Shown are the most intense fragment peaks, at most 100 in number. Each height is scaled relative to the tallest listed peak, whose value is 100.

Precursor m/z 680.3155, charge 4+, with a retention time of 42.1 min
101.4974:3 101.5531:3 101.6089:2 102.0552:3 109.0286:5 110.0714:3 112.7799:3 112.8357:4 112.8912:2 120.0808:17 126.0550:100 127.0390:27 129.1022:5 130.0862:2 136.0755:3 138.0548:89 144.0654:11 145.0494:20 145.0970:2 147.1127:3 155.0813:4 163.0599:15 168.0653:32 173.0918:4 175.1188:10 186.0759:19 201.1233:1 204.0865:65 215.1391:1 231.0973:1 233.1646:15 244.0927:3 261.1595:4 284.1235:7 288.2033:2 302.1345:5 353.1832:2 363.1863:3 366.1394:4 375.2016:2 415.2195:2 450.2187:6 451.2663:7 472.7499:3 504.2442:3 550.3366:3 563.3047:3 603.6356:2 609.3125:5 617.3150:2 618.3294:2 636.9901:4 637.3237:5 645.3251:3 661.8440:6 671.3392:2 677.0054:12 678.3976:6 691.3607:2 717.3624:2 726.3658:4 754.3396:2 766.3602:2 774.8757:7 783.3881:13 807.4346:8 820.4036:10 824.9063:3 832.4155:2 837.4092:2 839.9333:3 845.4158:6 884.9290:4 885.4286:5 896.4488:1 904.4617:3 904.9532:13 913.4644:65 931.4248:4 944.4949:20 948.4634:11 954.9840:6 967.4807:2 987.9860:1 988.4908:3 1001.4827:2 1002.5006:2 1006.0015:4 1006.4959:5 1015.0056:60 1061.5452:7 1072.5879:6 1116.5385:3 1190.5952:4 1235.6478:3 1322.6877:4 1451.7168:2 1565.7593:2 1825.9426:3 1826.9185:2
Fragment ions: ox HexNAc fragment = 138.0548, ox HexNAc = 204.0865, Y0++ = 913.4644, Y1++ = 1015.0056, ox HexNAc-2H2O = 168.0653, y7 = 944.4949, ox HexNAc-H2O = 186.0759, immonium F = 120.0808, a2 = 233.1646, y12++ = 783.3881, Y1+++ = 677.0054, ox HexNAc fragment = 144.0654, y1 = 175.1188, y6 = 807.4346, y3 = 451.2663, y12-NH3++ = 774.8757, y5 = 678.3976, y10++ = 661.8440, y8 = 1072.5879, Y0+++ = 609.3125, y11++ = 726.3658, b2 = 261.1595, ox HexHexNAc = 366.1394, y10 = 1322.6877, y7++ = 472.7499, immonium H = 110.0714, immonium E = 102.0552, y4 = 550.3366, internal NE = 244.0927, y9 = 1235.6478, Y2++ = 1116.5385, b4 = 504.2442, immonium Y = 136.0755, y13++ = 839.9333, y11-H2O++ = 717.3624, y9++ = 618.3294, y11 = 1451.7168, y2 = 288.2033, b3 = 375.2016, b6 = 754.3396, y12 = 1565.7593, b8-H2O = 1001.4827
Candidates: {"FLN[Glycan:HexNAc2Hex3]ESYKHEQVYIR": 0.90}
Precursor mass error: -0.1 ppm
Explained intensity: 60%
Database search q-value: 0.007
From protein: Prostatic acid phosphatase (ACP3, P15309)
Location: 92-105
Neutral mass: 2717.233 Da

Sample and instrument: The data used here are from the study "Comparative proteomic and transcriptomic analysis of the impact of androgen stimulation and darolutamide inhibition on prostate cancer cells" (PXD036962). Source organism: Homo sapiens. Conditions of this sample: strain: VCaP; material: prostate cancer cell line. Protein cleavage by trypsin. Fragmentation by HCD; spectra measured on Q Exactive Plus.